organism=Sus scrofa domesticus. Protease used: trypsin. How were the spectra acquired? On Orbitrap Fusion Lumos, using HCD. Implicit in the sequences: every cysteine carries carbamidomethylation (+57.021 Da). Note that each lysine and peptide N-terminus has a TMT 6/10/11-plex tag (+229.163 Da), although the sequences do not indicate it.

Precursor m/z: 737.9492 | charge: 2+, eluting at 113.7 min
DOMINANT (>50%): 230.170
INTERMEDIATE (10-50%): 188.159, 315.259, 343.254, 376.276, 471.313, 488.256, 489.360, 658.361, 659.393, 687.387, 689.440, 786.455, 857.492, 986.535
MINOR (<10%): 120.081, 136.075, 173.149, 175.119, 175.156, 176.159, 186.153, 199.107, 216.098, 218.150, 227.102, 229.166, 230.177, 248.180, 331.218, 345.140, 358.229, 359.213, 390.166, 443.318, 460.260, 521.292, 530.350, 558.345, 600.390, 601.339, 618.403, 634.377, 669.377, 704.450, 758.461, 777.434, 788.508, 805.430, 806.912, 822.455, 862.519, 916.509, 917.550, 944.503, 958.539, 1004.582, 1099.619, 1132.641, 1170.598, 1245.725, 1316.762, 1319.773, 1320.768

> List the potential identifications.
LQSEVAELK
Est. probability: 0.99
Competing matches: none

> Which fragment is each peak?
216.098 int. QS, 230.170 cleaved tag, 315.259 a1, 343.254 b1, 345.140 int. QSE, 376.276 y1, 443.318 a2, 471.313 b2, 489.360 y2, 530.350 a3, 558.345 b3, 600.390 y3-H2O, 618.403 y3, 659.393 a4, 669.377 b4-H2O, 687.387 b4, 689.440 y4, 758.461 a5, 786.455 b5, 788.508 y5, 857.492 b6, 917.550 y6, 958.539 a7, 986.535 b7, 1004.582 y7, 1099.619 b8, 1132.641 y8
Further peaks fit a co-eluting peptide: EELGFRPEYSASQLK/3 at m/z 738.07, with 488.256 b2, 601.339 b3, 658.361 b4, 704.450 y4, 805.430 b5, 862.519 y6